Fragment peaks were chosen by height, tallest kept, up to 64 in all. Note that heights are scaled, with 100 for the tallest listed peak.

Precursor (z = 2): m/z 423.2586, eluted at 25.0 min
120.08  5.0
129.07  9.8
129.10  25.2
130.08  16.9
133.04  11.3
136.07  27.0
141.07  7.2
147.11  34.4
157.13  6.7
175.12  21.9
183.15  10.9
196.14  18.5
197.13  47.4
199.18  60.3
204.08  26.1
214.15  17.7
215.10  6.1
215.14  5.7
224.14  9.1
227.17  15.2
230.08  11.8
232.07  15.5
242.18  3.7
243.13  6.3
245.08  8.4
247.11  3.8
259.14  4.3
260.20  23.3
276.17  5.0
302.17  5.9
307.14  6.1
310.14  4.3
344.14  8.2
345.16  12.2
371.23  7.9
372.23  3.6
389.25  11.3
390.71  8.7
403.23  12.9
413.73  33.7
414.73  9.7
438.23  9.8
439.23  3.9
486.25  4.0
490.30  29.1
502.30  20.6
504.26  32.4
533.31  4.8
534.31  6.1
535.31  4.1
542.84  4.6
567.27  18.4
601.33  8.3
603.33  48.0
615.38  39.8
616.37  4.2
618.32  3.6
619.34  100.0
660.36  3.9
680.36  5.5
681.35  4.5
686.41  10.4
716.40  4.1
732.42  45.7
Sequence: ILETITR
Reliability: firm
Lower-ranked matches: -
Precursor error: +1.0 ppm; Measured neutral mass: 844.503 Da; Residues the ladder does not order: none
Assignments: 175.12 (y1), 199.18 (a2), 227.17 (b2), 259.14 (y2-17), 276.17 (y2), 372.23 (y3-17), 389.25 (y3), 490.30 (y4), 601.33 (y5-18), 619.34 (y5), 732.42 (y6)

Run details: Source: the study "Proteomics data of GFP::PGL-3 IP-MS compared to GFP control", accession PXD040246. Species sampled: Caenorhabditis elegans. Protease for the digest: trypsin. Setup: Orbitrap Exploris 480, HCD.